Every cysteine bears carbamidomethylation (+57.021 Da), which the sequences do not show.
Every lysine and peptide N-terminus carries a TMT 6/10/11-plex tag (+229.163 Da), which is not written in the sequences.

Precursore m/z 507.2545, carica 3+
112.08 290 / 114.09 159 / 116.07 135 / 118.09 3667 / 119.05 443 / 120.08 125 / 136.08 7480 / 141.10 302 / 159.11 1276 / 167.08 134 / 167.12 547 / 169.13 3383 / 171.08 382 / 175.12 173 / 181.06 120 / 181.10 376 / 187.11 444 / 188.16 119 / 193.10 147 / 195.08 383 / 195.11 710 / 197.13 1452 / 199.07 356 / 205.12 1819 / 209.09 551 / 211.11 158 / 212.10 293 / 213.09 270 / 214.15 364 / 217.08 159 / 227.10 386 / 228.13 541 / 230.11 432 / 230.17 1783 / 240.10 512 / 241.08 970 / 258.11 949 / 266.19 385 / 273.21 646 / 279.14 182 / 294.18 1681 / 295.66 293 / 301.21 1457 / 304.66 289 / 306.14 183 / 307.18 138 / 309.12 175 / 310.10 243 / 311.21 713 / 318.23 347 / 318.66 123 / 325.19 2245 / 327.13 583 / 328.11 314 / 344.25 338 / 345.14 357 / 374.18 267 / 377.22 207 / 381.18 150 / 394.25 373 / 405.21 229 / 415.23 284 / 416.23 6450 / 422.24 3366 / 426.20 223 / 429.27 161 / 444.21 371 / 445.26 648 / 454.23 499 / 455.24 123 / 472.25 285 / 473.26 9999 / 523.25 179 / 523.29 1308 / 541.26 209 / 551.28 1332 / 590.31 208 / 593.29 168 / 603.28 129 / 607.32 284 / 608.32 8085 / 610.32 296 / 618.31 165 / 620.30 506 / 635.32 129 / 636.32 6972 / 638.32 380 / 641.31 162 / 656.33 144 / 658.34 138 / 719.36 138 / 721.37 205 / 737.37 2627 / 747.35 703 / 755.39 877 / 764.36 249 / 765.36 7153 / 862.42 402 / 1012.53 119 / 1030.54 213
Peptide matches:
1. ADGYEPPVQESV (99%)
PTMs: only the fixed ones | Elemental formula: C64[13C]4H103N14[15N]O24 | Mass error: +0.8 ppm | Matched intensity: 83% | Bonds covered: 8 of 11 | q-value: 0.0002 | Source protein: Small ribosomal subunit protein eS1 (RPS3A, P61247) | Protein positions: 253-264 | Order not shown by the fragments: P7-E10
Fragment assignments:
mz,ion
118.09,y1 +V
205.12,y2 +S
658.34,y6
755.39,y7 +P
301.21,b1 +A
416.23,b2 +D
473.26,b3 +G
636.32,b4 +Y
765.36,b5 +E
862.42,b6 +P
187.11,y2-H2O
444.21,y4-H2O
641.31,y6-NH3
618.31,b4-H2O
747.35,b5-H2O
273.21,a1
445.26,a3
608.32,a4
737.37,a5
167.12,PP-CO internal
169.13,PV-CO internal
195.11,PP internal
197.13,PV internal
199.07,ES-H2O internal
209.09,EP-H2O internal
217.08,ES internal
227.10,EP internal
228.13,VQ internal
230.11,QE-CO internal
240.10,QE-H2O internal
258.11,QE internal
294.18,PPV internal
325.19,PVQ internal
327.13,QES-H2O internal
345.14,QES internal
422.24,PPVQ internal
454.23,PVQE internal
541.26,PVQES internal
551.28,PPVQE internal
638.32,PPVQES internal
136.08,imm Y
230.17,cleaved tag

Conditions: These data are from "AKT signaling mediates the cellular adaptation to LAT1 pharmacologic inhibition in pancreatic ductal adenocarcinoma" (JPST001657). The sample under study is from Homo sapiens. Recorded for this sample: strain: MIA PaCa-2; material: cells. Proteolysis was carried out with trypsin. MS used: Q Exactive.